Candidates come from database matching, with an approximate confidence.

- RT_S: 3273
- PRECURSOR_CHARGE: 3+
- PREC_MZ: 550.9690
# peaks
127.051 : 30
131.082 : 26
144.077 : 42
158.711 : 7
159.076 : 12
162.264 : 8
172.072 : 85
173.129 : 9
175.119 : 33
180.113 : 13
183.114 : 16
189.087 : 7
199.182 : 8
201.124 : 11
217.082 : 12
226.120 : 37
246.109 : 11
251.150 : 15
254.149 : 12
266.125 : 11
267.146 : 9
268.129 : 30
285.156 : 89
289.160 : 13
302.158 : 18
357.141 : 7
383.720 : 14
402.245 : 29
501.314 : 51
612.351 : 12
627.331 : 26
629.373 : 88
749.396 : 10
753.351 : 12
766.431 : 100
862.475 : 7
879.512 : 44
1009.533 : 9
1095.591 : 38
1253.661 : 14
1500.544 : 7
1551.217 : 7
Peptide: NGLISASELHQVLNR, 0.99
Monoisotopic mass: 1649.8849 Da
Intensity explained: 82%
Bond coverage: 11 of 14
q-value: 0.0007
Protein: Probable calcium-binding protein CML27 (CML27, Q9LE22)
Protein positions: 105-119
Observed mass: 1649.885 Da
Order not fixed by the main ion series: N1-G2, S5-A6, S7-E8
Ions assigned:
m/z 131.082: internal-SA-CO
m/z 144.077: a2
m/z 159.076: internal-SA
m/z 172.072: b2
m/z 173.129: internal-IS-CO
m/z 175.119: y1
m/z 183.114: internal-IS-H2O
m/z 189.087: internal-SE-CO
m/z 201.124: internal-IS
m/z 217.082: internal-SE
m/z 246.109: internal-SAS
m/z 251.150: internal-LH
m/z 266.125: internal-HQ
m/z 267.146: b3-H2O
m/z 268.129: b3-NH3
m/z 285.156: b3
m/z 289.160: y2
m/z 383.720: y6^2
m/z 402.245: y3
m/z 501.314: y4
m/z 612.351: y5-NH3
m/z 627.331: y11^2
m/z 629.373: y5
m/z 749.396: y6-NH3
m/z 766.431: y6
m/z 879.512: y7
m/z 1095.591: y9
m/z 1253.661: y11

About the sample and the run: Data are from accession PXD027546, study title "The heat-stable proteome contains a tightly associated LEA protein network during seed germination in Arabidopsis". The sample was obtained from Arabidopsis thaliana. Digested with trypsin. These are HCD spectra acquired on Q Exactive HF.